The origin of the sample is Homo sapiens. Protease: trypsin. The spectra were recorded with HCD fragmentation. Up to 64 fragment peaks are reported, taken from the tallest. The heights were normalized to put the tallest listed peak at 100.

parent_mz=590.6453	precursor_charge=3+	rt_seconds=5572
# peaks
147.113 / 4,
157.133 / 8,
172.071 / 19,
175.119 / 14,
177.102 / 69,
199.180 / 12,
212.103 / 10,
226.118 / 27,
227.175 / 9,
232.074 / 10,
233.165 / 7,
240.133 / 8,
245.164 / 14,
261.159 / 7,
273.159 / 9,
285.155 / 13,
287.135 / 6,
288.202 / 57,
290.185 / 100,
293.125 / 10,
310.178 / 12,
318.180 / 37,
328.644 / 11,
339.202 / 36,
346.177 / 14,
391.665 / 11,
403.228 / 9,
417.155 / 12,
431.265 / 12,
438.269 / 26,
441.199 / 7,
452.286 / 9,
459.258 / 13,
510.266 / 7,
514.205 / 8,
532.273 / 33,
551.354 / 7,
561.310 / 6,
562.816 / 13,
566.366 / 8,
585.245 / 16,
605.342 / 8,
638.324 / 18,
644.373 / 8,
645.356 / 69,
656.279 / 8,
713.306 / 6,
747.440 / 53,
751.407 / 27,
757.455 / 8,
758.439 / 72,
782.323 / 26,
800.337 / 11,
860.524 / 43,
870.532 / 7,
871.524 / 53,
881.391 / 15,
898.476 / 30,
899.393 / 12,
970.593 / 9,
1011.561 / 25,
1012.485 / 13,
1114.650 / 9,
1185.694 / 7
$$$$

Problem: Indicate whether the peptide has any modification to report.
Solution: Yes, report carbamidomethylation on C2 and deamidation on N15.

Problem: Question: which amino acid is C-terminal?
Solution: It is arginine (R).

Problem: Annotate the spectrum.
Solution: 175.119 = y1 +R | 288.202 = y2 +L | 403.228 = y3 +N(deam) | 532.273 = y4 +E | 645.356 = y5 +L | 758.439 = y6 +L | 871.524 = y7 +I | 970.593 = y8 +V | 1114.650 = y10 +GS | 1185.694 = y11 +A | 232.074 = b2 +AC(cam) | 417.155 = b4 +AN | 514.205 = b5 +P | 585.245 = b6 +A | 656.279 = b7 +A | 713.306 = b8 +G | 800.337 = b9 +S | 899.393 = b10 +V | 1012.485 = b11 +I | 782.323 = b9-18 | 881.391 = b10-18 | 240.133 = int. PAA | 287.135 = int. AAGS

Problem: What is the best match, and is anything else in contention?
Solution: AC(cam)ANPAAGSVILLEN(deam)LR (0.99)

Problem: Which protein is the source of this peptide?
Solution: Phosphoglycerate kinase 1 (PGK1, P00558), residues 107 to 123.